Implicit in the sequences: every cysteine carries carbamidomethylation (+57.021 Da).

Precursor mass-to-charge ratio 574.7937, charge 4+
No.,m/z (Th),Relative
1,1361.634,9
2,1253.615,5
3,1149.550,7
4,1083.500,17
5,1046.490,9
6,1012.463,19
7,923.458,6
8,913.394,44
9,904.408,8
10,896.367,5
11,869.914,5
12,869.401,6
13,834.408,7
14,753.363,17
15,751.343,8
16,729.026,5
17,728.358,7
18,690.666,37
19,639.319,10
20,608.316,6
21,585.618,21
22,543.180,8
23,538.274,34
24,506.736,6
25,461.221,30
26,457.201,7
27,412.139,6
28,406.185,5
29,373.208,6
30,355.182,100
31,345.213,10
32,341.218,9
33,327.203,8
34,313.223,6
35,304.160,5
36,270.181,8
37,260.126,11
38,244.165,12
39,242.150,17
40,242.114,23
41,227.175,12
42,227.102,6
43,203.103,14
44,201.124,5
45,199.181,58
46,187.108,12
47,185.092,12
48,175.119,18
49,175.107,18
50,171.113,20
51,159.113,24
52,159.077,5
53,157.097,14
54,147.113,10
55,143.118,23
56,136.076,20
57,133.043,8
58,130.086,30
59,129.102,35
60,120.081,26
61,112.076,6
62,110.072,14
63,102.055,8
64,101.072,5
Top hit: LISVEPRPEQPEPDFRCAR, strong
Chemical formula: C99H158N30O31S | Mass error: +1.2 ppm | Explained intensity: 37% | Bonds covered: 8 of 18 | Protein match: Unconventional myosin-Ig (MYO1G, B0I1T2) | Order not shown by the fragments: S3-E5, P6-R7, P8-E12, P13-D14, F15-R16, C17-A18
Fragment ions: y1 +R at 175.12; y3 +CA at 406.19; y5²⁺ +FR at 355.18; y7²⁺ +PD at 461.22; y12²⁺ at 751.34; y14³⁺ +PR at 585.62; y17³⁺ +SVE at 690.67; y18³⁺ +I at 728.36; b2 +LI at 227.18; y7-NH3 at 904.41; a2 at 199.18; internal PRPEQ at 608.32; Q immonium at 101.07; E immonium at 102.06; F immonium at 120.08; C(cam) immonium at 133.04

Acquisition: The sample was taken from Homo sapiens. Sample details: material: peripheral blood mononuclear cells; treatment: inflammatory stimulation plus dexamethasone; extract: nuclear proteins; method: Q Exactive LC-MS/MS. Enzyme: trypsin. Spectra were acquired by HCD fragmentation.